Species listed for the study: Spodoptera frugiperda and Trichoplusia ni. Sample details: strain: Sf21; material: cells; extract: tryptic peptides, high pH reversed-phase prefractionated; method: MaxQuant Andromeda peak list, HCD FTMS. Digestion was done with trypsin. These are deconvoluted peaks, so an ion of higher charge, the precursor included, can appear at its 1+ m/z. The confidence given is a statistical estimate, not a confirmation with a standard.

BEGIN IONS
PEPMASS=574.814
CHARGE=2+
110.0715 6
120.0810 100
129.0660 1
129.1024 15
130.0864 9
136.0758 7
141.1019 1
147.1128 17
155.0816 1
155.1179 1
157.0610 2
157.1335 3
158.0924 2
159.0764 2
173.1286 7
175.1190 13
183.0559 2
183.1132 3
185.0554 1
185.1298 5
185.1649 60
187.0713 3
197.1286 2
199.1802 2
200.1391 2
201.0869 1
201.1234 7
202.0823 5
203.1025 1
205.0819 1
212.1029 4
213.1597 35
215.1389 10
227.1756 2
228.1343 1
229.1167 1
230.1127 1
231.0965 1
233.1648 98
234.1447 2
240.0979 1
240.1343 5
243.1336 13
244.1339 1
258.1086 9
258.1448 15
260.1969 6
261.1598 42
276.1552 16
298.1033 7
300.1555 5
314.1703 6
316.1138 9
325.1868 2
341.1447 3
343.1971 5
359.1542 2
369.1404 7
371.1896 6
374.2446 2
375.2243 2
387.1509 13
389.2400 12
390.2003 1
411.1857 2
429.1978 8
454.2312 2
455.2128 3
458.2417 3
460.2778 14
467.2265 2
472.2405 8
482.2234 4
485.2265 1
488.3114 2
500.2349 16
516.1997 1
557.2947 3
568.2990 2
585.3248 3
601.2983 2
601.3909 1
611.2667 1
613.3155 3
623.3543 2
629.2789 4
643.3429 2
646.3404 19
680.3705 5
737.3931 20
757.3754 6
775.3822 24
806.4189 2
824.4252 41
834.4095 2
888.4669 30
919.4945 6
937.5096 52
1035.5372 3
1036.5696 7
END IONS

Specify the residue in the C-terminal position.
Lysine [K].

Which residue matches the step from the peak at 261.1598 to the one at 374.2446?
The distance between the peaks is 113.0848, which fits the residue mass of leucine or isoleucine (L/I), 113.0841.

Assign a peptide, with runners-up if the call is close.
LFLEADAIEK (99%)

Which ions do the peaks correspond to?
[(120.0810, "immonium F"), (129.1024, "y1-H2O"), (130.0864, "y1-NH3"), (147.1128, "y1"), (157.1335, "internal AI-CO"), (159.0764, "internal AD-CO"), (185.1298, "internal AI"), (187.0713, "internal AD"), (201.0869, "internal EA"), (215.1389, "internal LE-CO"), (233.1648, "a2"), (243.1336, "internal LE"), (258.1086, "internal ADA"), (258.1448, "y2-H2O"), (261.1598, "b2"), (276.1552, "y2"), (298.1033, "internal EAD-H2O"), (300.1555, "internal DAI"), (314.1703, "internal LEA"), (316.1138, "internal EAD"), (371.1896, "internal ADAI"), (374.2446, "b3"), (387.1509, "internal EADA"), (389.2400, "y3"), (390.2003, "internal FLE"), (429.1978, "internal LEAD"), (460.2778, "y4"), (557.2947, "y5-H2O"), (646.3404, "y6"), (757.3754, "y7-H2O"), (775.3822, "y7"), (888.4669, "y8"), (1035.5372, "y9")]

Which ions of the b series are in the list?
b2 and b3.

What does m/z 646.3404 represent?
The signal at m/z 646.3404 is annotated y6: the last 6 residues (ADAIEK), charge 1+.